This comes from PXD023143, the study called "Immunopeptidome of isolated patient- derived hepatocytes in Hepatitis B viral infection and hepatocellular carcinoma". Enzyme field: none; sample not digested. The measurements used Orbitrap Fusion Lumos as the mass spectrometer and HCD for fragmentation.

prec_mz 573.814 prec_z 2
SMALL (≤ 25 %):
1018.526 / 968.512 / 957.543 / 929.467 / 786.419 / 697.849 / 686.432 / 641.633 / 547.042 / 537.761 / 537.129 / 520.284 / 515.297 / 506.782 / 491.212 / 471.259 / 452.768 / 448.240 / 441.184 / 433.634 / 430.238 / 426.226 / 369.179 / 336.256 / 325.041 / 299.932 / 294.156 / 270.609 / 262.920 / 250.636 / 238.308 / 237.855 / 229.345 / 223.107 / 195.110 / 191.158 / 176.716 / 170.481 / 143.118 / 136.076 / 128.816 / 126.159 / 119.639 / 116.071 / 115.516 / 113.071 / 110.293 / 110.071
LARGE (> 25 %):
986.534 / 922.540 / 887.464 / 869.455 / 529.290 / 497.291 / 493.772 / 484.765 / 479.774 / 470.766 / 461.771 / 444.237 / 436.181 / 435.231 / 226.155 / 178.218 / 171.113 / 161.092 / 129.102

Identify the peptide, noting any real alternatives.
KPKVM(ox)EGTVAA
Confidence: confident, 99%
Alternatives: none close

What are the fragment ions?
161.092 y2
1018.526 y10
226.155 b2
786.419 b7
887.464 b8
444.237 b8^2
986.534 b9
493.772 b9^2
529.290 b10^2
869.455 b8-H2O
435.231 b8-H2O^2
922.540 b9-CH4SO
484.765 b9-H2O^2
520.284 b10-H2O^2
143.118 int VA-CO
171.113 int VA

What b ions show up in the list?
b2, b7, b8, b9 and b10.